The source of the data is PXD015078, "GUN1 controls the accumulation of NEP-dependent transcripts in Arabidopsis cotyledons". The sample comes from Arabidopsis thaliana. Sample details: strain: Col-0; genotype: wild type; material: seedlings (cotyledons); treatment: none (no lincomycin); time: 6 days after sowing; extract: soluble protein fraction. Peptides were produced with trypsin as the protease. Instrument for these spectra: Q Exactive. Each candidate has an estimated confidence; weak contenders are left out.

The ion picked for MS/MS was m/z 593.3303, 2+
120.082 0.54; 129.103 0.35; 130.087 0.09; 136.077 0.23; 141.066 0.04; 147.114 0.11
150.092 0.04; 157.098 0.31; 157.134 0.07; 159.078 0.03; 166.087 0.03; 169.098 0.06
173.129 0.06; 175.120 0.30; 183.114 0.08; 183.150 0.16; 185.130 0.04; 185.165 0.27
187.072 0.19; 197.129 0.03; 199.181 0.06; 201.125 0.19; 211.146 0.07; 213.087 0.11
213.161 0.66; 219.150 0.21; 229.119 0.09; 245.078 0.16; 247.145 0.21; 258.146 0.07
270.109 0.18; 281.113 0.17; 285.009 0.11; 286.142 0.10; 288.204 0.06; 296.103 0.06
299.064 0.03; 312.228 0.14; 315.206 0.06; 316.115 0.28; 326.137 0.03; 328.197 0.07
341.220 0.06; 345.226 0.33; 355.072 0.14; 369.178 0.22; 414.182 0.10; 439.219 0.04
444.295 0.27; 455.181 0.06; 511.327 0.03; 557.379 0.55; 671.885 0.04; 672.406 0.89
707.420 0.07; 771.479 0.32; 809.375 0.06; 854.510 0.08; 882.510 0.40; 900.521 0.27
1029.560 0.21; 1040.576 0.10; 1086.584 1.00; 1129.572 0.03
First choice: VGET[Formyl]VDLVGLR 0.90
Modifications: formylation on T4; Elemental formula: C51H88N14O18; Precursor mass error: +5.0 ppm; Intensity explained: 63%; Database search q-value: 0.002
Assigned peaks: y10 1086.584; y6 672.406; int. LV 213.161; y5 557.379; y8-H2O 882.510; a2 129.103; y3 345.226; y7 771.479; b2 157.098; y1 175.120; int. GET[Formyl] 316.115; y4 444.295; y8 900.521; int. LV-CO 185.165; y9 1029.560; int. GE 187.072; int. T[Formyl]V-CO 201.125; b3 286.142; int. T[Formyl]V 229.119; y3-NH3 328.197; a3 258.146; y2 288.204; int. GE-CO 159.078